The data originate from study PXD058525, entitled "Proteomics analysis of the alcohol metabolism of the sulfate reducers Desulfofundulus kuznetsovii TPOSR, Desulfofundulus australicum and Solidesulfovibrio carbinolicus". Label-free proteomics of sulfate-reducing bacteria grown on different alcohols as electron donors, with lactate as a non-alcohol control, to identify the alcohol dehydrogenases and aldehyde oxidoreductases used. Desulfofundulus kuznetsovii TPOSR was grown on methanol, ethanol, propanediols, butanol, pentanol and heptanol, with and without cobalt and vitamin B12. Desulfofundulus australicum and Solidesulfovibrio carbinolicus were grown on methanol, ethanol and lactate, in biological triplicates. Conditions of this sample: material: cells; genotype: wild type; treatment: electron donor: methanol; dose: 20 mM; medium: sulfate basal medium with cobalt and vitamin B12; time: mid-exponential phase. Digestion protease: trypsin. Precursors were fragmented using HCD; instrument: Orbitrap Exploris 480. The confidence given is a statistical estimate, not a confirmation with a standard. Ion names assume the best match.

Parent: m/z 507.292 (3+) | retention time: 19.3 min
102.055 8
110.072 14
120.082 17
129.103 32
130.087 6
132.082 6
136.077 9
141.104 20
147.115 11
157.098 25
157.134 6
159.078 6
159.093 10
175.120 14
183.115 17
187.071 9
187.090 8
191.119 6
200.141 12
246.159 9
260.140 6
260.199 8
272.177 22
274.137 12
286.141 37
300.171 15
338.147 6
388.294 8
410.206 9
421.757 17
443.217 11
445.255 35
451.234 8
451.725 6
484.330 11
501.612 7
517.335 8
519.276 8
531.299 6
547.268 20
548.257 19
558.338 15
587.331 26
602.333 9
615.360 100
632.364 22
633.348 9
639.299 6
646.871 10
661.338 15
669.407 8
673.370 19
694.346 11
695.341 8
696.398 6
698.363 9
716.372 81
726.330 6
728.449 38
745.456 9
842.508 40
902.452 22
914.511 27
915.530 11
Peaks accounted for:
102.055  imm(E)
110.072  imm(H)
129.103  y1-H2O
130.087  y1-NH3
147.115  y1
200.141  a2
260.199  y2
274.137  b5-H2O^2+
338.147  internal AEH
388.294  y3
410.206  b4-H2O
421.757  y7^2+
451.234  internal AEHL
501.612  precursor-NH3^3+
517.335  y4
547.268  b5-H2O
548.257  b5-NH3
602.333  y10-H2O^2+
632.364  y5
646.871  y11^2+
661.338  b6-NH3
696.398  y12^2+
745.456  y6
842.508  y7
Sequences that fit: {"QVAEHLPLDEKLK": "secure, 99%"}
Protein match: Histidine kinase (C3Y92_19755, A0A4V0YRC8)
Residues: 342-354